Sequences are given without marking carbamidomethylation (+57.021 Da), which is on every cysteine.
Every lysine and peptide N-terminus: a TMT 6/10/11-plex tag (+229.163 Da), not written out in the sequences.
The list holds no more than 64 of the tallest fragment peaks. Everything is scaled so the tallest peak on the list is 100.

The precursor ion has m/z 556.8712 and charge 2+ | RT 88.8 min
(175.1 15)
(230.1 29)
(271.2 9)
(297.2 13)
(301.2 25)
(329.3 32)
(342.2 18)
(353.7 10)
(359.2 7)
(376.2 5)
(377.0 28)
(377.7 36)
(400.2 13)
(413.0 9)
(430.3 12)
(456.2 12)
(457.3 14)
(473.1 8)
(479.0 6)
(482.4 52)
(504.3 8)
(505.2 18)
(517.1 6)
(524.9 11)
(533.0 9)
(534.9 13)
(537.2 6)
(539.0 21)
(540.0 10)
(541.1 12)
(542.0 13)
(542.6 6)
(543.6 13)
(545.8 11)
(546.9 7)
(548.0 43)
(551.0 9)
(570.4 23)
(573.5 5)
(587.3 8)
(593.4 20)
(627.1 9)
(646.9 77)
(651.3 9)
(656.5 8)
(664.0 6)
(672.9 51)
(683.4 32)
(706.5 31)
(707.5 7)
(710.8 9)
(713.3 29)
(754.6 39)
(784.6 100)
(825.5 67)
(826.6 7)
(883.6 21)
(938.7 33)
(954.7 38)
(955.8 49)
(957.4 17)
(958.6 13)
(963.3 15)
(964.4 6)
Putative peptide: VAGLLAALR
Match probability: 50%
Other possibilities: VAGILAALR (50%)
The sequence fits with Ile and with Leu.
Observed mass: 1111.728 Da
Identified fragments for the first candidate:
ion	m/z
y1	175.1
y2-NH3	271.2
a1	301.2
b1	329.3
y3-NH3	342.2
y3	359.2
b2	400.2
y4	430.3
b3	457.3
parent-H2O 2+	548.0
b4	570.4
y6	656.5
b5	683.4
b6	754.6
y8	784.6
b7	825.5
b7 M+1	826.6
b8	938.7

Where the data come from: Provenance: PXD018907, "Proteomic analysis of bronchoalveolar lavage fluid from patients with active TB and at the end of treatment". The sample under study is from Homo sapiens. Peptides were produced with trypsin as the protease. Instrument: Orbitrap Fusion Lumos; fragmentation: CID. MS2 resolution: low (0.5 m/z tolerance).